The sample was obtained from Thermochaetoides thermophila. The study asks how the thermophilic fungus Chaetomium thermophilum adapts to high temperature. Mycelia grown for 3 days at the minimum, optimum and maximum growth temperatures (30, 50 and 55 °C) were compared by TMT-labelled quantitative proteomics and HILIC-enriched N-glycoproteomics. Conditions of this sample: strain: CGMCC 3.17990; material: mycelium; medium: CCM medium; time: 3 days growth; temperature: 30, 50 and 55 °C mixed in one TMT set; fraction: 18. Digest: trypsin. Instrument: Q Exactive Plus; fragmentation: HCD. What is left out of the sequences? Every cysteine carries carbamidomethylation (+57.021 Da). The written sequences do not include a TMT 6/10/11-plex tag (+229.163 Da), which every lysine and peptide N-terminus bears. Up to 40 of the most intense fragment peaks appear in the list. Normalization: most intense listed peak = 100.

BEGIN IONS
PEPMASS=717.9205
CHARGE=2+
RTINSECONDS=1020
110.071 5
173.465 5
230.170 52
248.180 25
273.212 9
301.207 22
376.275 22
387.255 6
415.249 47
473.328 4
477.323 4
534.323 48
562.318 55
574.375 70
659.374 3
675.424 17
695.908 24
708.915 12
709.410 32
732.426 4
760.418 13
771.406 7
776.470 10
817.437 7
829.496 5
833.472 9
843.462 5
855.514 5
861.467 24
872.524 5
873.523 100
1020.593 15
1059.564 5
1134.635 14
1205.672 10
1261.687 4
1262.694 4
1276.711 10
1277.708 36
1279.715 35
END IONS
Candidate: ANFPTTPTK [99%]
Mass error: -1.4 ppm
Bond coverage: 8 of 8
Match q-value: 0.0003
Protein match: Uncharacterized protein (CTHT_0035800, G0S715)
Location: 80-88
Taxon: Chaetomium thermophilum
Residues whose order the peaks leave open: none
Assigned peaks:
y1 +K	376.275
y2 +T	477.323
y3 +P	574.375
y4 +T	675.424
y5 +T	776.470
y6 +P	873.523
y7 +F	1020.593
y8 +N	1134.635
b1 +A	301.207
b2 +N	415.249
b3 +F	562.318
b4 +P	659.374
b5 +T	760.418
b6 +T	861.467
b8 +PT	1059.564
y6-H2O	855.514
b6-H2O	843.462
a1	273.212
a2	387.255
a3	534.323
a5	732.426
a6	833.472
parent-H2O++	708.915
parent-NH3++	709.410
cleaved tag	230.170